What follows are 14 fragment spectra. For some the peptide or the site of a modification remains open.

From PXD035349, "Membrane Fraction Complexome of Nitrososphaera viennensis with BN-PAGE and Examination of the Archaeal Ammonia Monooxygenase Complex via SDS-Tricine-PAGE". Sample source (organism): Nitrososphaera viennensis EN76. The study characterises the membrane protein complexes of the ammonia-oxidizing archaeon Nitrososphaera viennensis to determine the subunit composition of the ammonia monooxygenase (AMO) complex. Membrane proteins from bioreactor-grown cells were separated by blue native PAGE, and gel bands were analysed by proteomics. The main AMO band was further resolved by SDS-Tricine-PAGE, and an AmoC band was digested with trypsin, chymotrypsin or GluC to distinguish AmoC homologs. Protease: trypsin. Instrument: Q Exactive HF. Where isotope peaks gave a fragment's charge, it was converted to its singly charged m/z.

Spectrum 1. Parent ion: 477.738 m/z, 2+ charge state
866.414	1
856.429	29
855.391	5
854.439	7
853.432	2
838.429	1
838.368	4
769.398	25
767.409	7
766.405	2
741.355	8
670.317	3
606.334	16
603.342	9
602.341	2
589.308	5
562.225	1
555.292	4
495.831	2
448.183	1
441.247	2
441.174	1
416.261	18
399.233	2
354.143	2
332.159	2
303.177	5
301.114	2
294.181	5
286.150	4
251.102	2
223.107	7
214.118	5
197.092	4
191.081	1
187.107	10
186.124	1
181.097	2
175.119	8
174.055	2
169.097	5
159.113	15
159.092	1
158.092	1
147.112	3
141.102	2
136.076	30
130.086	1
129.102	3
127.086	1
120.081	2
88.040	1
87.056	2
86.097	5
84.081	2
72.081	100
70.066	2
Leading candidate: VNADNFFK
How sure: very high
Not ruled out: -
From protein: PKD domain-containing protein (NVIE_000510, A0A060HBT0)
Organism: Nitrososphaera viennensis
What each peak is:
72.081: Imm-V
84.081: Imm-K-NH3
87.056: Imm-N
88.040: Imm-D
120.081: Imm-F
129.102: y1-H2O
130.086: y1-NH3
147.112: y1
186.124: a2
197.092: b2-NH3
214.118: b2
294.181: y2
301.114: internal NAD
441.247: y3
448.183: internal ADNF
555.292: y4
670.317: y5
741.355: y6
838.368: y7-NH3
855.391: y7

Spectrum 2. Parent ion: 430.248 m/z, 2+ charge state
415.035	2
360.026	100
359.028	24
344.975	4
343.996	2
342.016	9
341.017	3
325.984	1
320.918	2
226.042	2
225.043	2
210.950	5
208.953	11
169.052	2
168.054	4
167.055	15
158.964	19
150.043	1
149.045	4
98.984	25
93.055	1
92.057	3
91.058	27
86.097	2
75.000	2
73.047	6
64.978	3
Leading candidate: INIKDEK
How sure: low
Not ruled out: -
What each peak is:
86.097: Imm-L/I

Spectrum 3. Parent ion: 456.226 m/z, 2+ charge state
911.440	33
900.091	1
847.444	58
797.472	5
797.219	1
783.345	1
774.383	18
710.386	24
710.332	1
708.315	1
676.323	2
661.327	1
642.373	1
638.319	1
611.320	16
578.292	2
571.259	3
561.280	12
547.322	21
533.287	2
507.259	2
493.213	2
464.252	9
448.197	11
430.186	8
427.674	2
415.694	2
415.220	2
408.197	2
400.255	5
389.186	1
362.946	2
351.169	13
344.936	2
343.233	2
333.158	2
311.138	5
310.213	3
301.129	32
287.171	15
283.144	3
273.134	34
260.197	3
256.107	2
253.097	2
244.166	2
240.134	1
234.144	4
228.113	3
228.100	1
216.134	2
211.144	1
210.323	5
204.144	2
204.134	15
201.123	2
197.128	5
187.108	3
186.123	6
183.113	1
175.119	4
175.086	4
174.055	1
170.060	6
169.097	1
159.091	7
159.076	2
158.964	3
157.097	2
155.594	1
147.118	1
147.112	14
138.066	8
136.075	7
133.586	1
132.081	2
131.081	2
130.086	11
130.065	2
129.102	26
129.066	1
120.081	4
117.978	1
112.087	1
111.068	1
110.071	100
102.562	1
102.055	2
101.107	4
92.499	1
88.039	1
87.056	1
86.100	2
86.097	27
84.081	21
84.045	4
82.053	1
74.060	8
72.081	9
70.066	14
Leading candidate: HYFLM[+15.9949]GK
How sure: very high
Not ruled out: -
From protein: DUF1512 domain-containing protein (NVIE_007830, A0A060HP75)
Organism: Nitrososphaera viennensis
What each peak is:
84.081: Imm-K-NH3
86.097: Imm-L/I
101.107: Imm-K
110.071: Imm-H
120.081: Imm-F
129.102: y1-H2O
130.086: y1-NH3
136.075: Imm-Y
147.112: y1
186.123: y2-H2O
187.108: y2-NH3
204.134: y2
273.134: a2
283.144: internal YF-CO
287.171: y3-CH4SO
301.129: b2
311.138: internal YF
333.158: y3-H2O
351.169: y3
400.255: y4-CH4SO
408.197: internal FLM[+15.9949]
430.186: b3-H2O
448.197: b3
464.252: y4
533.287: a4
547.322: y5-CH4SO
561.280: b4
571.259: internal YFLM[+15.9949]
611.320: y5
708.315: b5
710.386: y6-CH4SO
774.383: y6
911.440: prec

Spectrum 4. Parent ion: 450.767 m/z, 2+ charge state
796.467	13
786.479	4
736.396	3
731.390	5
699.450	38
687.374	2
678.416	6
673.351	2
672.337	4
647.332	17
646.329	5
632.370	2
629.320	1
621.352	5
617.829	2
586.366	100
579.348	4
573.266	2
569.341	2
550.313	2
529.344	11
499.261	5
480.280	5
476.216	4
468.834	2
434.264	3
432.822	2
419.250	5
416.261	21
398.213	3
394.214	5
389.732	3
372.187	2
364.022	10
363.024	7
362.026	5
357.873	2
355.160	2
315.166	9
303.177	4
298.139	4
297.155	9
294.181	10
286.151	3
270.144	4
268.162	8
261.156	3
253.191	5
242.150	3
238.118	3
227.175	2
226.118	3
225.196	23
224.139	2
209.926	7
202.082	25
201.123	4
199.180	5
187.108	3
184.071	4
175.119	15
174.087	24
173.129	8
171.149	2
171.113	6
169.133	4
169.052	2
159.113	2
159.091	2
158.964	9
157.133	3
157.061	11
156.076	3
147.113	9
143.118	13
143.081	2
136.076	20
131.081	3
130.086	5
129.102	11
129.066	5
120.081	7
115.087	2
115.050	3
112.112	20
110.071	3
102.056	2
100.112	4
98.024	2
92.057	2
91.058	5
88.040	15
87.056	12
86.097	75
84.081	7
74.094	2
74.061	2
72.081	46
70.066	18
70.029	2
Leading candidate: NSLGILQR
How sure: very high
Not ruled out: -
From protein: Probable cobalamin biosynthesis protein CobD (cobD, A0A060HT85)
Organism: Nitrososphaera viennensis
What each peak is:
86.097: Imm-L/I
87.056: a1
143.118: internal LG-CO
171.113: internal LG
173.129: internal SL-CO
174.087: a2
175.119: y1
184.071: b2-H2O
199.180: internal IL-CO
201.123: internal SL
202.082: b2
227.175: internal IL
242.150: internal LQ
286.151: y2-NH3
297.155: b3-H2O
298.139: b3-NH3
303.177: y2
315.166: b3
355.160: b4-NH3
372.187: b4
416.261: y3
529.344: y4
569.341: y5-NH3
586.366: y5
699.450: y6
786.479: y7

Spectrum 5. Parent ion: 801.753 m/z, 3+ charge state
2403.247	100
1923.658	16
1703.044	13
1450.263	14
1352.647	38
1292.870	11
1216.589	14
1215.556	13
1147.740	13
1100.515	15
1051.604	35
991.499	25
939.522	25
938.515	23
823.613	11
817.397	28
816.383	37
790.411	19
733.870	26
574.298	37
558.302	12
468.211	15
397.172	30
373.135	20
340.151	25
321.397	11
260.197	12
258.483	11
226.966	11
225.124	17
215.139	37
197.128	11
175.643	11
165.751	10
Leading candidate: DRWPGGQFVTAHIIVSTDYLK
How sure: low
Not ruled out: -
What each peak is:
260.197: y2
938.515: y8
939.522: y8 iso1
1051.604: y9
1352.647: b12
2403.247: prec

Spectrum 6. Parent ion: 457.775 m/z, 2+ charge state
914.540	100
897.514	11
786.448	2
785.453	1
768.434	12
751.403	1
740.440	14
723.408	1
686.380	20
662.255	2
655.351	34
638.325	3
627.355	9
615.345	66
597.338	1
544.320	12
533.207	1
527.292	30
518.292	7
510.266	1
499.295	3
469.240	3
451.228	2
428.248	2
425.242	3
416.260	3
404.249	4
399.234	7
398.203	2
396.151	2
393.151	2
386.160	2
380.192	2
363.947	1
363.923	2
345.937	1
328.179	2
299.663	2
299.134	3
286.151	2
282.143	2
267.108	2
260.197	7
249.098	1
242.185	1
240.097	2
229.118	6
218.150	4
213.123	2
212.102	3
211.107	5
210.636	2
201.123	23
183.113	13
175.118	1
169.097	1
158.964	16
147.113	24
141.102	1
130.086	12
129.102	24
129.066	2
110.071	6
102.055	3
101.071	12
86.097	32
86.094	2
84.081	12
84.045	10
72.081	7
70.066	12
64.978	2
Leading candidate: RELQQLK
How sure: very high
Not ruled out: -
From protein: TatA subunit of twin-arginine targeting system (tatA2, A0A060HRH2)
Organism: Nitrososphaera viennensis
What each peak is:
84.045: Imm-E-H2O
84.081: Imm-K-NH3
86.097: Imm-L/I
101.071: Imm-Q
102.055: Imm-E
129.102: y1-H2O
130.086: y1-NH3
147.113: y1
242.185: y2-H2O
260.197: y2
286.151: b2
328.179: b5 2+
399.234: b3
499.295: a4
510.266: b4-NH3
527.292: b4
627.355: a5
638.325: b5-NH3
655.351: b5
740.440: a6
751.403: b6-NH3
768.434: b6
914.540: prec

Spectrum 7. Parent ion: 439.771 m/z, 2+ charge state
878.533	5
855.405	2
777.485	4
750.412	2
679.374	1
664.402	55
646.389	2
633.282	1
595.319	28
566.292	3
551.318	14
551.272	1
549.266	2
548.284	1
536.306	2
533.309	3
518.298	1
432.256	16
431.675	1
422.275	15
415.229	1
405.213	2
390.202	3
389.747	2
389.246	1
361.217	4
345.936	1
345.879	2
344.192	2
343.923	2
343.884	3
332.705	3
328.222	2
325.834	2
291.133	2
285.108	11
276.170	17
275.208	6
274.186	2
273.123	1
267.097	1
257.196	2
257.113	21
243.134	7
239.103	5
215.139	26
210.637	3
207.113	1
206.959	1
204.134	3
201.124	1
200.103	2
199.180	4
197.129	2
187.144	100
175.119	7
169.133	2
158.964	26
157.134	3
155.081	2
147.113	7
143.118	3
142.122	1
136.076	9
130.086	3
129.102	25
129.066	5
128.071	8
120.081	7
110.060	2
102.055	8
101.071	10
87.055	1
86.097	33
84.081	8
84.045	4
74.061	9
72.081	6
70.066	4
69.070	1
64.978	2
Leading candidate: TLLEFKK
How sure: very high
Not ruled out: -
From protein: Uncharacterized protein (NVIE_007860, A0A060HI81)
Organism: Nitrososphaera viennensis
What each peak is:
74.061: a1
84.045: Imm-E-H2O
84.081: Imm-K-NH3
86.097: Imm-L/I
102.055: Imm-E
120.081: Imm-F
129.102: y1-H2O
130.086: y1-NH3
147.113: y1
187.144: a2
197.129: b2-H2O
215.139: b2
243.134: internal LE
257.196: y2-H2O
275.208: y2
276.170: internal FK
328.222: b3
332.705: y5 2+
389.246: y6 2+
390.202: internal LEF
405.213: internal EFK
422.275: y3
518.298: internal LEFK
533.309: y4-H2O
551.318: y4
646.389: y5-H2O
664.402: y5
777.485: y6
878.533: prec

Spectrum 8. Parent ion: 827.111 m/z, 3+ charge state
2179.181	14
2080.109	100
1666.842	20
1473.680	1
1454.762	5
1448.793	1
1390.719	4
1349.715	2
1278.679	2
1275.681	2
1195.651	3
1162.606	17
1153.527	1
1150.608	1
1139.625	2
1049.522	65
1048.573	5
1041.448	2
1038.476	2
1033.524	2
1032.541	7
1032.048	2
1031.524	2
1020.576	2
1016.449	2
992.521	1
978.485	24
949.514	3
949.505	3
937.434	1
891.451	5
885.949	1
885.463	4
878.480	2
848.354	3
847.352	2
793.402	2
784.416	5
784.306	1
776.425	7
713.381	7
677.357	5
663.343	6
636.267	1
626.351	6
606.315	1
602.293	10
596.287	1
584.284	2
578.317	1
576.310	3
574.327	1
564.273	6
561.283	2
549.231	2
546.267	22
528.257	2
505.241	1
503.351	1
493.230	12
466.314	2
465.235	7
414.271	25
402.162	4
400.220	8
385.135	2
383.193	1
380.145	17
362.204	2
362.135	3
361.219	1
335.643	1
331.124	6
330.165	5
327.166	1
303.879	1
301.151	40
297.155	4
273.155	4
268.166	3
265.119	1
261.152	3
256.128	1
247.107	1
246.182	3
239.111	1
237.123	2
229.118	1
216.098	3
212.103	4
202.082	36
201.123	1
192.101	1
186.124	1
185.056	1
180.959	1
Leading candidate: SNVVPVLRPGEEAVFTASPDPAVK
How sure: high
Not ruled out: -
From protein: CARDB domain-containing protein (NVIE_000570, A0A060HFT4)
Organism: Nitrososphaera viennensis
What each peak is:
185.056: b2-NH3
202.082: b2
246.182: y2
256.128: internal ASP
268.166: internal PAV
273.155: a3
301.151: b3
383.193: b4-NH3
400.220: b4
414.271: y4
466.314: internal PVLR
626.351: y6
713.381: y7
784.416: y8
885.463: y9
885.949: y17 2+
1032.048: y20-NH3 2+
1032.541: y10
1033.524: b20 2+
1139.625: y22 2+
2080.109: y20
2179.181: y21

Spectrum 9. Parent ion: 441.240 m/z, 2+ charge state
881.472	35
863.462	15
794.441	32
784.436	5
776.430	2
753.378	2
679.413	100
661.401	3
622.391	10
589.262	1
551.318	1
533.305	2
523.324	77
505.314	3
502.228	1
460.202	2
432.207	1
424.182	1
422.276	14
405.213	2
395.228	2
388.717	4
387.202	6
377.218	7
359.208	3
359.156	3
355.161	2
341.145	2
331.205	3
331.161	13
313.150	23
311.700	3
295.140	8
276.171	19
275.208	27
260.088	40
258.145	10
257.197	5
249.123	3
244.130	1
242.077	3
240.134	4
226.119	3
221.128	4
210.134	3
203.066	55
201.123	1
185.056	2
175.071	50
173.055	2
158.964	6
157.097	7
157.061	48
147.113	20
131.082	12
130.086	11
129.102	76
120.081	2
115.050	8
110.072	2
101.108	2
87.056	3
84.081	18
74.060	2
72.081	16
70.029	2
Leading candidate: SDGVTFKK
How sure: very high
Not ruled out: -
From protein: A-type ATP synthase subunit I (atpI, A0A060HN12)
Organism: Nitrososphaera viennensis
What each peak is:
72.081: Imm-V
74.060: Imm-T
84.081: Imm-K-NH3
101.108: Imm-K
120.081: Imm-F
129.102: y1-H2O
130.086: y1-NH3
147.113: y1
157.097: internal GV
173.055: internal DG
175.071: a2
185.056: b2-H2O
201.123: internal VT
203.066: b2
221.128: internal TF-CO
240.134: internal GVT-H2O
242.077: b3-H2O
249.123: internal TF
257.197: y2-H2O
258.145: internal GVT
260.088: b3
275.208: y2
276.171: internal FK
311.700: y5 2+
331.161: a4
331.205: y6-H2O 2+
341.145: b4-H2O
359.156: b4
359.208: internal TFK-H2O
377.218: internal TFK
388.717: y7-H2O 2+
405.213: internal GVTF
422.276: y3
432.207: a5
460.202: b5
505.314: y4-H2O
523.324: y4
589.262: b6-H2O
622.391: y5
661.401: y6-H2O
679.413: y6
776.430: y7-H2O
794.441: y7
881.472: prec

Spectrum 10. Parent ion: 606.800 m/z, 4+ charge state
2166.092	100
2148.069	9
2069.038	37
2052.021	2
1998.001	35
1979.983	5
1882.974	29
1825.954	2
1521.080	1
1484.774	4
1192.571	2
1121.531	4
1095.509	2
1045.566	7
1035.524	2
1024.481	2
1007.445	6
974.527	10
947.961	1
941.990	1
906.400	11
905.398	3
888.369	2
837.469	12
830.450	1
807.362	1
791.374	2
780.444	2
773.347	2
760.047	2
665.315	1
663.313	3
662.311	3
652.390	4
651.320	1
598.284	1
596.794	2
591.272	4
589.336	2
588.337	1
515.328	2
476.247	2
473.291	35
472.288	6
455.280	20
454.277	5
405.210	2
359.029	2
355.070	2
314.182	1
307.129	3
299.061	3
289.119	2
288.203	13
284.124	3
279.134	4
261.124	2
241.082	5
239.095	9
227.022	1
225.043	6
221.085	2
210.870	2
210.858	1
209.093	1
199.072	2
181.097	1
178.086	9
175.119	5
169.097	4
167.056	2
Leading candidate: [+42.0106]-SEPADGGQRPAAAEAHGQHQLVR
How sure: very high
Not ruled out: -
From protein: Putative amino acid transporter (NVIE_026360, A0A060HP80)
Organism: Nitrososphaera viennensis
What each peak is:
169.097: internal PA
175.119: y1
241.082: b2-H2O
284.124: internal PAD
515.328: y4
652.390: y5
780.444: y6
837.469: y7
941.990: y18 2+
974.527: y8
1045.566: y9
1484.774: y14
1825.954: y17
1882.974: y18
1979.983: y19-H2O
1998.001: y19
2052.021: y20-NH3
2069.038: y20
2148.069: y21-H2O
2166.092: y21

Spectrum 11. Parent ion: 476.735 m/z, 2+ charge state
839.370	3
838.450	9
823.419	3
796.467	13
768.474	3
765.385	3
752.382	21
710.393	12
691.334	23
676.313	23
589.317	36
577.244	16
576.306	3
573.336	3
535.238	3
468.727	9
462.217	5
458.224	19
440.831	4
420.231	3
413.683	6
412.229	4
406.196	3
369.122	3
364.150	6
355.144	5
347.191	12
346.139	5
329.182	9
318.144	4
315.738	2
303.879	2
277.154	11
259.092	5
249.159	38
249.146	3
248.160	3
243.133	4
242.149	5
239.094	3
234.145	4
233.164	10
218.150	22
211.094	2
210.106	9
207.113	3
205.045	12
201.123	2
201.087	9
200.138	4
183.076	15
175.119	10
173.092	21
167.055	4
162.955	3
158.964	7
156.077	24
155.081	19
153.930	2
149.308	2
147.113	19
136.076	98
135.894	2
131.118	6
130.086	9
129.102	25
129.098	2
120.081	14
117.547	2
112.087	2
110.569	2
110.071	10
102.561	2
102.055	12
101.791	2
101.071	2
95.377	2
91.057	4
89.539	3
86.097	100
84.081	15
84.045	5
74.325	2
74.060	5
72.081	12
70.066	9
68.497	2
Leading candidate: EAYIEEAK
How sure: very high
Not ruled out: -
From protein: ABC-1 domain-containing protein (NVIE_027970, A0A060HKN0)
Organism: Nitrososphaera viennensis
What each peak is:
84.045: Imm-E-H2O
84.081: Imm-K-NH3
86.097: Imm-L/I
102.055: a1
129.102: y1-H2O
130.086: y1-NH3
136.076: Imm-Y
147.113: y1
173.092: a2
183.076: b2-H2O
200.138: y2-H2O
201.087: b2
201.123: y2-NH3
218.150: y2
243.133: internal IE
249.159: internal YI-CO
259.092: internal EE
277.154: internal YI
329.182: y3-H2O
346.139: b3-H2O
347.191: y3
364.150: b3
406.196: internal YIE
458.224: y4-H2O
535.238: internal YIEE
589.317: y5
752.382: y6
823.419: y7

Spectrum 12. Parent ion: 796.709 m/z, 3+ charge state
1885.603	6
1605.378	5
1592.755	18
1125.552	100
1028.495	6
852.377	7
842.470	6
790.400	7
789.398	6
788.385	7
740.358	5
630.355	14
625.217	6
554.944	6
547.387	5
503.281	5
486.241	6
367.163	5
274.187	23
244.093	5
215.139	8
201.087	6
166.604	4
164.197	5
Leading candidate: NNDGAM[+15.9949]VFVAEVPGPEDQIDVR
How sure: low
Not ruled out: -
What each peak is:
201.087: internal AE
244.093: internal DQ
274.187: y2
486.241: y8 2+
630.355: y5
1028.495: y9
1125.552: y10

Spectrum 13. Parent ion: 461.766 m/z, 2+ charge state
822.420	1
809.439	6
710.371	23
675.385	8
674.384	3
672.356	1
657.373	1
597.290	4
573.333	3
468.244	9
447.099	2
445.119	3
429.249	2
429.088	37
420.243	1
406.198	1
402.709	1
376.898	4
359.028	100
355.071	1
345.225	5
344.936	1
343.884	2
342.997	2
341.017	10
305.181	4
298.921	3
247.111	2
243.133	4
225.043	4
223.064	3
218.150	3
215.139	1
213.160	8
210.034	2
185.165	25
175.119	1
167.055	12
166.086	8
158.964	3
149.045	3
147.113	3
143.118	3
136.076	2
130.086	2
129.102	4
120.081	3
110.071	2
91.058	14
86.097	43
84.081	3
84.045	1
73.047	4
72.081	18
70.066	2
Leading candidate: IVLEYSAK
How sure: very high
Not ruled out: -
From protein: Thiol-disulfide isomerase (NVIE_022770, A0A060HM42)
Organism: Nitrososphaera viennensis
What each peak is:
72.081: Imm-V
84.045: Imm-E-H2O
84.081: Imm-K-NH3
86.097: Imm-L/I
129.102: y1-H2O
130.086: y1-NH3
136.076: Imm-Y
147.113: y1
185.165: a2
213.160: b2
218.150: y2
305.181: y3
406.198: internal LEY
468.244: y4
597.290: y5
710.371: y6
809.439: y7

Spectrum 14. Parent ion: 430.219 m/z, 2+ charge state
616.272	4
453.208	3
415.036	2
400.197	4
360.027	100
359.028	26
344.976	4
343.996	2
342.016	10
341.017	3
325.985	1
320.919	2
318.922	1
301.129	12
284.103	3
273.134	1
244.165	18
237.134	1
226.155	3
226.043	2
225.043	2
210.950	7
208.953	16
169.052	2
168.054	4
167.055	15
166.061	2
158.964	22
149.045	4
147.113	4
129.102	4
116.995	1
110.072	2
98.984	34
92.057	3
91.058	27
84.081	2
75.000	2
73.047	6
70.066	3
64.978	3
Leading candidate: YHVTDPK
How sure: high
Not ruled out: -
From protein: Uncharacterized protein (NVIE_005910, A0A060HGU1)
Organism: Nitrososphaera viennensis
What each peak is:
70.066: Imm-P
84.081: Imm-K-NH3
110.072: Imm-H
129.102: y1-H2O
147.113: y1
226.155: y2-H2O
244.165: y2
273.134: a2
301.129: b2
400.197: b3
616.272: b5